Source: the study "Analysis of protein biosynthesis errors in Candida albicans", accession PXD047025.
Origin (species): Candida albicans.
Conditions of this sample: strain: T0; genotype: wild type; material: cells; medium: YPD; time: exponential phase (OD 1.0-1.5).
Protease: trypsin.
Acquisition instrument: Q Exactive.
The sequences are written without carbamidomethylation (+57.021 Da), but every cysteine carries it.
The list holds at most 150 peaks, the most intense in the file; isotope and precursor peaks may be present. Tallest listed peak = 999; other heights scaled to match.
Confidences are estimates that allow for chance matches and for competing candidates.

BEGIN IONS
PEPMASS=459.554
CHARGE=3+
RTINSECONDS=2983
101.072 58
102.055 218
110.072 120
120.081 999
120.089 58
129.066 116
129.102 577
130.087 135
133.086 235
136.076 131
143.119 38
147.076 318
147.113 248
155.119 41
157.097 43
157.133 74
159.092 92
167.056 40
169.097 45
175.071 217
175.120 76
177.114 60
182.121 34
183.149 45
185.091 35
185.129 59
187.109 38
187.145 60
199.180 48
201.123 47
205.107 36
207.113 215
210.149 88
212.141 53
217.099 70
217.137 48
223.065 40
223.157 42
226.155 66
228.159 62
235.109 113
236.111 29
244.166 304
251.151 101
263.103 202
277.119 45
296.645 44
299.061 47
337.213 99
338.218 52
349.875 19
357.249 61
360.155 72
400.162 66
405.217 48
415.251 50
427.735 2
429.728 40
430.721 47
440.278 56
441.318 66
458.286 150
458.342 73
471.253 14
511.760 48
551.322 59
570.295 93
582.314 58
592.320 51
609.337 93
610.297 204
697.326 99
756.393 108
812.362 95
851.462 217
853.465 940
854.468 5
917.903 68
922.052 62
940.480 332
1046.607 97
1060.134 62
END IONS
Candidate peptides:
* SSFDSPFDHLPK, probability 0.99
PTMs: none; Chemical formula: C63H89N15O20; Cleavages seen: 8 of 11; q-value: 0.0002; From protein: Thioesterase domain-containing protein (CAALFM_C504770WA, Q5AK57); Taxon: Candida albicans; Measured neutral mass: 1375.640 Da
Explained peaks:
  110.072 H immonium
  120.081 F immonium
  129.102 y1-H2O
  130.087 y1-NH3
  147.076 a2
  147.113 y1
  157.097 int(SP-CO)
  175.071 b2
  185.091 int(SP)
  207.113 int(SF-CO)
  217.099 int(SF-H2O)
  223.157 int(HL-CO)
  226.155 y2-H2O
  235.109 int(SF)
  236.111 int(SF) M+1
  244.166 y2
  251.151 int(HL)
  263.103 int(FD)
  357.249 y3
  360.155 int(PFD)
  400.162 int(FDH)
  592.320 y5-NH3
  609.337 y5
  610.297 int(PFDHL)
  756.393 y6
  853.465 y7
  854.468 y7 M+1
  940.480 y8